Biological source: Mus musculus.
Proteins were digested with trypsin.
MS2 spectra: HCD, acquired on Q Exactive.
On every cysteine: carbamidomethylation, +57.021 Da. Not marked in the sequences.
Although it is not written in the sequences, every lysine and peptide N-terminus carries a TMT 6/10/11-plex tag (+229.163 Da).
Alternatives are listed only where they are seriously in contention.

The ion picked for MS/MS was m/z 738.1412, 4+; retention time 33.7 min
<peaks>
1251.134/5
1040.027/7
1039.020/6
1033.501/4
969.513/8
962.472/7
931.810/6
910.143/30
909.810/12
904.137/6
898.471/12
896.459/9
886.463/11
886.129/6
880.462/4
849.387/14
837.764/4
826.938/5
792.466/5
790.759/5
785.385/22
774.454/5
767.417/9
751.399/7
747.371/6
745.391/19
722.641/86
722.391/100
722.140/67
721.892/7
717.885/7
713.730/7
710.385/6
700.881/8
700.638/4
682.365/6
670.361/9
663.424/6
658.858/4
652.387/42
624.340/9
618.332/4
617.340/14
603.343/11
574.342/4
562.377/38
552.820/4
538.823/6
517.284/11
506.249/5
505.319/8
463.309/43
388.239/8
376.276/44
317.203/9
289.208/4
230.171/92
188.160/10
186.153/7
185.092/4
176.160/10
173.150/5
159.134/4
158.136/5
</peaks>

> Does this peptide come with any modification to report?
Yes, the peptide carries oxidation on M11.

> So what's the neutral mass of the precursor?
In daltons, 2948.536, from (m/z − 1.00728) × 4.

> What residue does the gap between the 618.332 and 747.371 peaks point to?
The residue matching the gap of 129.039 is glutamate (E), residue mass 129.043.

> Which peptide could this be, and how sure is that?
SAETEKEMANM(ox)KEDFEK, 90%; else SAETEKEM(ox)ANMKEDFEK, 10%
These differ only in where the modification sits.

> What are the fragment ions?
722.39: precursor-CH4SO++++ 13C
230.17: intact tag
722.64: precursor-CH4SO++++ 13C2
722.14: precursor-CH4SO++++
376.28: y1
652.39: y3
617.34: b7++
517.28: b3
767.42: y4
896.46: y5
317.20: b1
388.24: b2
505.32: y2
700.88: y7++
747.37: b5
289.21: a1
552.82: b6++
618.33: b4

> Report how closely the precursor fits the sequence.
With a calculated m/z of 738.1393, the error comes to +2.5 ppm.